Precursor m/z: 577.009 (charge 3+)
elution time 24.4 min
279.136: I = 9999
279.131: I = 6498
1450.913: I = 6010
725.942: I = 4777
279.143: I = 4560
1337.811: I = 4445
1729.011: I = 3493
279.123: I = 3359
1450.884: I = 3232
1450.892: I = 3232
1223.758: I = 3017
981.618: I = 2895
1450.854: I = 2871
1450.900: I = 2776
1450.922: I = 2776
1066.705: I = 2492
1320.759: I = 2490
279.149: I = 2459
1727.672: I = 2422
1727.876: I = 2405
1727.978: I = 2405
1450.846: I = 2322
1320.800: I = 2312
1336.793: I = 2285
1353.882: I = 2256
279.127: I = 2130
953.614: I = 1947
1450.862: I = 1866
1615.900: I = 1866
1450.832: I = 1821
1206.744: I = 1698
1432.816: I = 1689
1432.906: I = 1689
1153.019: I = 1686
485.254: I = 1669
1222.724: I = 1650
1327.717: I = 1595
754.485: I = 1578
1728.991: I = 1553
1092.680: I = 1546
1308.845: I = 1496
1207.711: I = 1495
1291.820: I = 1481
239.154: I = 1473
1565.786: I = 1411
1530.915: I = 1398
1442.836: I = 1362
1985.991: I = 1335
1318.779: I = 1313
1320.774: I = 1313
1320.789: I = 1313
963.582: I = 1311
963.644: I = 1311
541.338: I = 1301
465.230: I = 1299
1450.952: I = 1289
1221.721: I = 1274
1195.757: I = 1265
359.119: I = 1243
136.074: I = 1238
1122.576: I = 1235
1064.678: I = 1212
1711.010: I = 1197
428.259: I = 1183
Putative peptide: ISALRVNKVIEINPY (confident)
Bond coverage: 7 of 14 | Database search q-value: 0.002 | Observed mass: 1728.005 Da | Residues the ladder does not order: S2-R5, V6-N7, K8-V9, I10-E11, P14-Y15
Peak assignments: [(136.074, "immonium Y"), (279.136, "y2"), (428.259, "int. SALR"), (541.338, "b5"), (725.942, "b13++"), (754.485, "b7"), (953.614, "a9"), (963.582, "b9-H2O"), (981.618, "b9"), (1195.757, "a11"), (1206.744, "b11-NH3"), (1223.758, "b11"), (1308.845, "a12"), (1318.779, "b12-H2O"), (1327.717, "y11-NH3"), (1336.793, "b12"), (1432.906, "b13-H2O"), (1450.884, "b13"), (1530.915, "b14-NH3"), (1615.900, "y14"), (1729.011, "precursor")]

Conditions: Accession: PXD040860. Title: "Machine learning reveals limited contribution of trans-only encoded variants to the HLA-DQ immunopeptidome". Organism(s): Homo sapiens. Recorded for this sample: run type: fraction series; strain: IHW09063; material: HLA-homozygous B lymphoblastoid cells; medium: RPMI with 15% fetal bovine serum and sodium pyruvate; extract: HLA-DQ-bound peptides (SPVL3 antibody affinity eluate); fraction: RP-HPLC fraction 22. The workflow contained no protease digestion step. Instrument of acquisition: TripleTOF 5600.